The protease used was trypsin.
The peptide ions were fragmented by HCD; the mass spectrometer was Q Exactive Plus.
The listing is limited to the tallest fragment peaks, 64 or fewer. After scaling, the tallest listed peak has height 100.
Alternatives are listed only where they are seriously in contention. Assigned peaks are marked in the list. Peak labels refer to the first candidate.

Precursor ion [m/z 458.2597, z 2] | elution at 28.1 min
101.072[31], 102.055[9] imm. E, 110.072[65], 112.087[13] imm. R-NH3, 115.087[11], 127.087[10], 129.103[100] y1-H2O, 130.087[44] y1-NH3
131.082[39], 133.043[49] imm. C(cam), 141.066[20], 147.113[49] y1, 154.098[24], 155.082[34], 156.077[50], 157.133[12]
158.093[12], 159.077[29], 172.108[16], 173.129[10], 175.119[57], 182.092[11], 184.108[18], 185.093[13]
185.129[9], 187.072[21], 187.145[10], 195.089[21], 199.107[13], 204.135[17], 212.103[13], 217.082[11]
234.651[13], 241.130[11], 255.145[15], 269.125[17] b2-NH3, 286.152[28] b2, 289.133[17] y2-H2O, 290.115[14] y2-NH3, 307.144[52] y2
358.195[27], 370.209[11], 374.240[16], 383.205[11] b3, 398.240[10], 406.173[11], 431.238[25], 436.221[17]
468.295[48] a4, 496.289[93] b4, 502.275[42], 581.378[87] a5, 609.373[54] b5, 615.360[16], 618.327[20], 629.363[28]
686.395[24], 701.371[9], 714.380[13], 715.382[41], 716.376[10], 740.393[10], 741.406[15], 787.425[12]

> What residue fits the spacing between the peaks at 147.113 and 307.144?
Peak-to-peak difference 160.031; matches cysteine (C) with carbamidomethylation, residue mass 160.031.

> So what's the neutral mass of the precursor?
914.505 Da, found by subtracting 1.00728 from the m/z and multiplying the difference by 2.

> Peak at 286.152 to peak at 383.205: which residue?
Gap 97.053: proline (P), residue mass 97.053.

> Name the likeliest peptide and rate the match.
* REPIIC(+57.02)K - very strong, 99%

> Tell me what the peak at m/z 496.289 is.
That peak, m/z 496.289, is b4: the first 4 residues (REPI), charge 1+.

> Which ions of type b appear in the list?
b2, b3, b4 and b5.

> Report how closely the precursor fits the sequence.
By calculation the m/z is 458.2577, which means an error of +4.4 ppm.

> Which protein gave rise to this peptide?
Cytosolic isocitrate dehydrogenase [NADP] (CICDH, Q9SRZ6), residues 111 to 117.